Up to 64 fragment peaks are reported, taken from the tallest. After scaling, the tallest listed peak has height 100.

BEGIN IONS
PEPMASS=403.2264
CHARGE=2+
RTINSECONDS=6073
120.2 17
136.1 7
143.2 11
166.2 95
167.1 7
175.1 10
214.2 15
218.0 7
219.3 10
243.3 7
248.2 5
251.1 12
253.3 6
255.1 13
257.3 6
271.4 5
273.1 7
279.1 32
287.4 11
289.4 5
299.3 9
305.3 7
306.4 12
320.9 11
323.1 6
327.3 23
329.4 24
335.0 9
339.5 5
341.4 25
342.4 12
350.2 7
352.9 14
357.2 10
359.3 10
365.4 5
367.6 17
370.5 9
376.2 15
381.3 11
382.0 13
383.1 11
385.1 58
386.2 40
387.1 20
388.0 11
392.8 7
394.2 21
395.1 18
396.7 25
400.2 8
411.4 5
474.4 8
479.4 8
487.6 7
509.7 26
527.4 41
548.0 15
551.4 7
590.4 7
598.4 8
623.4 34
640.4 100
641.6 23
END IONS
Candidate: VNLAELF (more likely than not, 80%)
Peak labels:
- 640.4: b6
- 166.2: y1
- 527.4: b5
- 623.4: b6-17
- 279.1: y2
- 327.3: b3
- 641.6: b6 13C
- 394.2: precursor-18(2+)
- 120.2: F immonium
- 214.2: b2
- 381.3: b4-17
- 299.3: a3
- 479.4: y4

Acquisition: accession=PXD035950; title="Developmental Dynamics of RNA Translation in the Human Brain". This one is from Homo sapiens. The sample: material: neurons. Proteins were proteolysed with trypsin. Note that the data were acquired on LTQ Orbitrap Velos with CID fragmentation. Fragment masses are of low resolution, good to about 0.5 m/z.